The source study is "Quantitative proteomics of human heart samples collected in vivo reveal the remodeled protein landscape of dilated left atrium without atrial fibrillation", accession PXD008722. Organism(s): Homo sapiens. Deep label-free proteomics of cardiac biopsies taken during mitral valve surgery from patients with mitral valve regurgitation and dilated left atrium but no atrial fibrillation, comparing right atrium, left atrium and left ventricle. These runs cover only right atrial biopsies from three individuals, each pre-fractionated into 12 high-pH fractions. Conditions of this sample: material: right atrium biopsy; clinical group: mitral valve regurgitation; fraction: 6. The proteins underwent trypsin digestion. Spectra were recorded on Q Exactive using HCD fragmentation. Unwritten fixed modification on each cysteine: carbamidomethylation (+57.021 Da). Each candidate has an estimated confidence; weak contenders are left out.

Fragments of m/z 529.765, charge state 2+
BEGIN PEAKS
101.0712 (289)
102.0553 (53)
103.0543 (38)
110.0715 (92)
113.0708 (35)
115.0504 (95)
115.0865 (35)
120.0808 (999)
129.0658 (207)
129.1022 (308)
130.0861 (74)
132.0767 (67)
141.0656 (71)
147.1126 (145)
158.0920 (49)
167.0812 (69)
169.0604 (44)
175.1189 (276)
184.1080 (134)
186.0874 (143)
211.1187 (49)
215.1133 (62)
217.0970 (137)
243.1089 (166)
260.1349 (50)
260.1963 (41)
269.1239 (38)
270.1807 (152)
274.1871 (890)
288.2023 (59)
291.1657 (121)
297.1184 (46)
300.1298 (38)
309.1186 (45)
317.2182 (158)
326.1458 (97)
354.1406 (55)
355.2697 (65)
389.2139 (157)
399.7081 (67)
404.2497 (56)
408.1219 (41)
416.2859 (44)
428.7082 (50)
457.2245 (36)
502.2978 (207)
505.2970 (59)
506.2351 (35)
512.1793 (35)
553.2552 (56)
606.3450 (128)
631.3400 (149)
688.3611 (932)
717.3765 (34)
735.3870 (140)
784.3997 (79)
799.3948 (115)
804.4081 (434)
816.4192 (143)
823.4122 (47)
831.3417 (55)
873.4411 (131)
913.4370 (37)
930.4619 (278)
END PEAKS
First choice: GAGGQGQ[Deamidated]LDVR
Confidence in the match: confident, 99%
Matched intensity: 51%; Bonds covered: 9 of 10; Protein: Filamin-C (FLNC, Q14315); Location: 992-1002; Species: Homo sapiens; Stretches of unproven order: G1-A2
Matched peaks:
m/z 688.3611: y6
m/z 274.1871: y2
m/z 101.0712: a2
m/z 930.4619: y9
m/z 175.1189: y1
m/z 129.0658: b2
m/z 502.2978: y4
m/z 243.1089: b4
m/z 389.2139: y3
m/z 631.3400: y5
m/z 186.0874: b3
m/z 816.4192: y7
m/z 873.4411: y8
m/z 799.3948: y7-NH3
m/z 115.0504: int(GG)
m/z 399.7081: y7-H2O++
m/z 215.1133: a4
m/z 354.1406: b5-NH3
m/z 428.7082: y8-NH3++
m/z 158.0920: a3
m/z 300.1298: int(GGQG)
m/z 913.4370: y9-NH3
m/z 457.2245: y9-NH3++